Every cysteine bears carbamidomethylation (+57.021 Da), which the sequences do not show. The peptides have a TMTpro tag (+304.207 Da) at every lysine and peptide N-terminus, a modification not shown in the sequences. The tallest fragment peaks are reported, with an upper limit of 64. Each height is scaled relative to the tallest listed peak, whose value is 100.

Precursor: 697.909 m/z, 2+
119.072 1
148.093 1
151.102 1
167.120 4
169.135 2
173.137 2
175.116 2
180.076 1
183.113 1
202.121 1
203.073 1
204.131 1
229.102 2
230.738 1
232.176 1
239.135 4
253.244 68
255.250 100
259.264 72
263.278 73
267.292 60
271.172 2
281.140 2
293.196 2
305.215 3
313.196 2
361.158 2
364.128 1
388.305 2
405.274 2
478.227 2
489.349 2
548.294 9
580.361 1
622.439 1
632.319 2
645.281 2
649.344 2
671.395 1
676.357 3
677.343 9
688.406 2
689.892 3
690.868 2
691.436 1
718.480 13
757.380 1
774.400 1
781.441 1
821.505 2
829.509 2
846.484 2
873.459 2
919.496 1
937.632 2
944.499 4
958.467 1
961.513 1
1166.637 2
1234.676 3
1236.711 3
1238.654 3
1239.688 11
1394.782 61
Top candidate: QDEPVAK (probable, 90%)
Calculated mass: 1393.8062 Da
Intensity explained: 9%
Bonds covered: 5 of 6
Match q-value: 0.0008
Measured neutral mass: 1393.803 Da
Residues whose order the peaks leave open: Q1-D2
Peak identities: 305.215 is intact tag; 405.274 is a1; 548.294 is b2; 649.344 is a3; 677.343 is b3; 718.480 is y4; 757.380 is b4-NH3; 774.400 is b4; 829.509 is y5-H2O; 873.459 is b5; 944.499 is b6

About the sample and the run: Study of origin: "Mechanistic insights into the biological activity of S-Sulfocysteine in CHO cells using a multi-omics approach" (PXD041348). Sample source (organism): Cricetulus griseus. The sample: run type: fraction series; strain: CHO-K1 GS; material: cells; extract: tryptic peptides, high pH reversed-phase fraction; fraction: fraction 1. Proteins were digested with trypsin. Mass spectrometer used: timsTOF Pro.